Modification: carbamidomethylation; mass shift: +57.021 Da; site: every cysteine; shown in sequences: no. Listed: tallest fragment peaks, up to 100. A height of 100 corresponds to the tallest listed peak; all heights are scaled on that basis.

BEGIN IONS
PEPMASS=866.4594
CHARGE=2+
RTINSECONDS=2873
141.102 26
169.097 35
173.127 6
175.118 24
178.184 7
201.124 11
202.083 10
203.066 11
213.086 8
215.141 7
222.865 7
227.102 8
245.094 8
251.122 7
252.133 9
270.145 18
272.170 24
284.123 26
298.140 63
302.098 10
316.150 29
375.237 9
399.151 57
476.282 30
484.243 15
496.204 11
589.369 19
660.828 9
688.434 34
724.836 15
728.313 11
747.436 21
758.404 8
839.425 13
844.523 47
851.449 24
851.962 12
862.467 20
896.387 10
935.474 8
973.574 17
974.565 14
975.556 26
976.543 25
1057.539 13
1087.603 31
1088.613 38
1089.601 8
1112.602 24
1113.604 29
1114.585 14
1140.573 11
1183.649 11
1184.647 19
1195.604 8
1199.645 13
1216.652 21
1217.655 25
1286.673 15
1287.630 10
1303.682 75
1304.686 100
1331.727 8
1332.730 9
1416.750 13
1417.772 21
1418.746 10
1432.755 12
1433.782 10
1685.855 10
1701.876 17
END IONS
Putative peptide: DSLLSENEGVVISTLR
Match probability: 99%
Chemical formula: C73H126N20O28; Calculated monoisotopic mass: 1730.9050 Da; Precursor mass error: -0.5 ppm; Share of listed intensity explained: 41%; Bonds covered: 11 of 15; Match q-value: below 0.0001; Order taken from the database: D1-S2, G9-V10, S13-L15
Fragment annotation: [(175.118, "y1"), (476.282, "y4"), (589.369, "y5"), (688.434, "y6"), (844.523, "y8"), (973.574, "y9"), (1087.603, "y10"), (1216.652, "y11"), (1303.682, "y12"), (203.066, "b2"), (316.150, "b3"), (298.140, "b3-H2O"), (1088.613, "y10 isotope"), (1217.655, "y11 isotope"), (1304.686, "y12 isotope")]

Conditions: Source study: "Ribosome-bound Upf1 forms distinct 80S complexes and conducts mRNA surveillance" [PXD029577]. The specimen is from Saccharomyces cerevisiae. The sample: method: Orbitrap Fusion Lumos, C-terminal FLAG tag dataset. Proteins were digested with trypsin.